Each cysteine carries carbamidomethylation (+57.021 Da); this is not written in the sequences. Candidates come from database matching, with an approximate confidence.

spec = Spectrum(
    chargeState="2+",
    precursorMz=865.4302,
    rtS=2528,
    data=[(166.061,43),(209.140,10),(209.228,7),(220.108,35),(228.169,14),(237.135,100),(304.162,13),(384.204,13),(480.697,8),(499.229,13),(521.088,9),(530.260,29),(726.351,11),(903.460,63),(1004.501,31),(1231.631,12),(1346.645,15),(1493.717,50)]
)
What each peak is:
304.16	y(2)
530.26	y(4)
903.46	y(7)
1004.50	y(8)
1231.63	y(10)
1346.65	y(11)
1493.72	y(12)
237.14	b(2)
384.20	b(3)
499.23	b(4)
726.35	b(6)
209.14	a(2)
Shortlist: {"VHFDNLTPLYPEER": 0.99}
Molecular formula: C79H116N20O24; Backbone bonds with an ion: 7 of 13; Source protein: Transcription termination factor Rho (rho, A0A0H3CG88); Position in protein: 190-203; Order not shown by the fragments: V1-H2, N5-L6, P8-Y10, P11-E12, E13-R14

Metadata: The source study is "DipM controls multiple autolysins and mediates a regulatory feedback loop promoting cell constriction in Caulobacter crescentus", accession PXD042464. The origin of the sample is Caulobacter vibrioides. Sample conditions: strain: NA1000 derivative; material: cells; extract: anti-FLAG co-immunoprecipitation after formaldehyde crosslinking. The protease used was trypsin. MS instrument: Q Exactive Plus | fragmentation: HCD.